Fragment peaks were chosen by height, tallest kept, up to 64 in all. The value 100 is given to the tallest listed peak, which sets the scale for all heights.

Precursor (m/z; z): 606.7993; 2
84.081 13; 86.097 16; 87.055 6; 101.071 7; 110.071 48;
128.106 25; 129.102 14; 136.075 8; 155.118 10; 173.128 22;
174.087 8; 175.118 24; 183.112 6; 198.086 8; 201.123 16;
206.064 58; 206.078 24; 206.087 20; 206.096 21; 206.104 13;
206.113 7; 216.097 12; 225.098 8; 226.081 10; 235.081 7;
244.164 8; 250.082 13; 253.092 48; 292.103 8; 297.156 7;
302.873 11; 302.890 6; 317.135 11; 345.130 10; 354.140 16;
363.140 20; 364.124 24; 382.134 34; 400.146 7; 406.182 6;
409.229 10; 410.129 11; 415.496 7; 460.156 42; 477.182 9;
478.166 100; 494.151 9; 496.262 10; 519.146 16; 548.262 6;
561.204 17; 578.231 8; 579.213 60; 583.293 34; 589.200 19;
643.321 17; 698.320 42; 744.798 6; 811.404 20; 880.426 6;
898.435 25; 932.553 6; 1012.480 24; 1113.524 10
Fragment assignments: Imm-L/I at 86.097; Imm-N at 87.055; Imm-H at 110.071; a2+ at 173.128; y1+ at 175.118; b2-H2O+ at 183.112; b2+ at 201.123; b3-H2O+ at 297.156; y3+ at 409.229; y4+ at 496.262; y10-H2O++ at 548.262; y5+ at 583.293; y6+ at 698.320; y7+ at 811.404; y8-H2O+ at 880.426; y8+ at 898.435; y9+ at 1012.480; y10+ at 1113.524
Possible sequences:
  VTNSLDSSPHR	secure, 99%
Mods: none | Elemental formula: C49H81N17O19 | Theoretical neutral mass: 1211.5895 Da | Backbone bonds with an ion: 9 of 10 | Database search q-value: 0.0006 | Source protein: Ryanodine receptor 2 (Ryr2, E9Q401) | Residues: 4542-4552 | Neutral mass: 1211.584 Da

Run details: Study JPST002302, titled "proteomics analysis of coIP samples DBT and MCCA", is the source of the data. The sample derives from Mus musculus. Recorded for this sample: genotype: wild type; treatment: anti-MCCA antibody pull-down. For digestion, trypsin was used. Peptides were fragmented with HCD and the spectra were recorded on Q Exactive.